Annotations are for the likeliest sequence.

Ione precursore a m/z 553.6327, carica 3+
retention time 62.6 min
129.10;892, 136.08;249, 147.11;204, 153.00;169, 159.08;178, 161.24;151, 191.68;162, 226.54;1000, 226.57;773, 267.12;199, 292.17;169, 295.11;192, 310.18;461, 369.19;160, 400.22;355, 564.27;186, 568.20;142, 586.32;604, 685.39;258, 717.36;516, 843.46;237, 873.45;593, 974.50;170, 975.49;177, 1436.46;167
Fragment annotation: 129.10 = a2 | 136.08 = immonium Y | 147.11 = y1 | 159.08 = int TG | 267.12 = int MY-CO | 292.17 = y2-H2O | 295.11 = int MY | 310.18 = y2 | 400.22 = b4 | 586.32 = b6 | 685.39 = b7 | 717.36 = y5 | 843.46 = b9 | 873.45 = y7 | 974.50 = y8
Likeliest peptide: VGDKVSVTGVMYLYK, 0.99
Monoisotopic mass: 1657.8749 Da | Precursor mass error: +0.8 ppm | Bond coverage: 8 of 14 | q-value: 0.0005 | Source protein: Nucleotide-binding protein (SAMN02745226_00304, A0A1M7RXR4) | Taxon: Fervidobacterium gondwanense

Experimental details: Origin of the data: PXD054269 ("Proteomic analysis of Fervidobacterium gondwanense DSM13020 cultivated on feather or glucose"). The origin of the sample is Fervidobacterium gondwanense DSM 13020. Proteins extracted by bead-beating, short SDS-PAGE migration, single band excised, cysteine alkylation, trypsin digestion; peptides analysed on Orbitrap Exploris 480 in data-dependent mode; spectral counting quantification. Conditions of this sample: strain: DSM 13020; genome: CP126501. Proteolytic enzyme: trypsin. Acquisition was done on Orbitrap Exploris 480.